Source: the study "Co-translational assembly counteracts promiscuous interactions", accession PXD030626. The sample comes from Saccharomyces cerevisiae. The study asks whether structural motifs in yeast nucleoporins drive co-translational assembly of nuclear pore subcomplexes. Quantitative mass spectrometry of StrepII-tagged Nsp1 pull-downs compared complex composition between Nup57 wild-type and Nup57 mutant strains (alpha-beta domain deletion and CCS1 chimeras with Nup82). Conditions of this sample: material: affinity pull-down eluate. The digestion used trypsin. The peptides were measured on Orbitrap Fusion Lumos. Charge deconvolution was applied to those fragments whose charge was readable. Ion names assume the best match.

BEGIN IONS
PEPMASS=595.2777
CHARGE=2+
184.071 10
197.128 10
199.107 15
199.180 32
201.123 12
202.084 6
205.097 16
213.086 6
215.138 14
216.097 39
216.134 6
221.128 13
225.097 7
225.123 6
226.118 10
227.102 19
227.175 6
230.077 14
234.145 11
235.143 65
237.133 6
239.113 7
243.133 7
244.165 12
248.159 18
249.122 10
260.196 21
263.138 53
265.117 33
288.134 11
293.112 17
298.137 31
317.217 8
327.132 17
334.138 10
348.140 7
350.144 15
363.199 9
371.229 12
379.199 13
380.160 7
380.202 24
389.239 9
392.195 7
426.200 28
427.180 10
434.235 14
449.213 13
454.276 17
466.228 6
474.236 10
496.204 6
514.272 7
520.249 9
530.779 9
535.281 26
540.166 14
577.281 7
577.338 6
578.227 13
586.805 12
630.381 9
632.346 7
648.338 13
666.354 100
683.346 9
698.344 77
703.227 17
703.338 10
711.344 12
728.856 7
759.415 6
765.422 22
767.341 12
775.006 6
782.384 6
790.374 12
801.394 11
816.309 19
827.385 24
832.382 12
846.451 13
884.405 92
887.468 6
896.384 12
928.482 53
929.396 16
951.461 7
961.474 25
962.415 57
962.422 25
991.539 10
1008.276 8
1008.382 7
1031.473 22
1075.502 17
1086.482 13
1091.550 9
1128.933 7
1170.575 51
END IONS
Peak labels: 288.134 [b3-H2O], 363.199 [y3], 434.235 [y4], 535.281 [y5], 698.344 [y6], 827.385 [y7], 884.405 [y8], 1031.473 [y9]
ID: GTFGEYTASTR
Estimated probability: 99%
Alternatives: n/a
Molecular formula: C51H76N14O19
Calculated mass: 1188.5411 Da
Intensity explained: 16%
Bond coverage: 7 of 10
Protein: Damage-control phosphatase YMR027W (YMR027W, Q04371)
Precursor neutral mass: 1188.541 Da
Residues whose order the peaks leave open: G1-T2, S9-R11